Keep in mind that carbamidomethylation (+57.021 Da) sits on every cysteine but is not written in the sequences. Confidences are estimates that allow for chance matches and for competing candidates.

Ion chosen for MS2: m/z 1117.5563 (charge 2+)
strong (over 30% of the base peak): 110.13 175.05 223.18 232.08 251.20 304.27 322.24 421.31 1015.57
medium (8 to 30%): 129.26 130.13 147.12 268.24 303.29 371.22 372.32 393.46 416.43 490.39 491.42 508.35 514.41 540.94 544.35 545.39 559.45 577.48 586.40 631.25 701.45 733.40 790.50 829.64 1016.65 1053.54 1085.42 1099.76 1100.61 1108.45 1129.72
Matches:
- HLAVSSYAM(+15.99)ENPQGFGLLQR (0.99)
Modifications: oxidation on M9; Formula: C98H152N28O30S; Calculated monoisotopic mass: 2233.0950 Da; Mass error: +1.4 ppm; Matched intensity: 60%; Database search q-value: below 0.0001; Precursor neutral mass: 2233.098 Da; Stretches of unproven order: H1-L2, S6-E10, P12-Q13, G16-L17
Fragment annotation: 175.05 y1, 303.29 y2, 416.43 y3, 586.40 y5, 733.40 y6, 790.50 y7, 1015.57 y9, 1129.72 y10, 251.20 b2, 322.24 b3, 421.31 b4, 508.35 b5, 304.27 b3-H2O, 490.39 b5-H2O, 577.48 b6-H2O, 223.18 a2, 1108.45 parent-H2O²⁺, 1016.65 y9 13C

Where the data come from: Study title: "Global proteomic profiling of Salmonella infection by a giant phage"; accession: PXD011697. The sample comes from Salmonella phage SPN3US. Sample details: material: cells; medium: M9CA medium with glucose. The proteins were cleaved with trypsin. What were the spectra measured on? Orbitrap Fusion Lumos. Fragment tolerance: 0.5 m/z.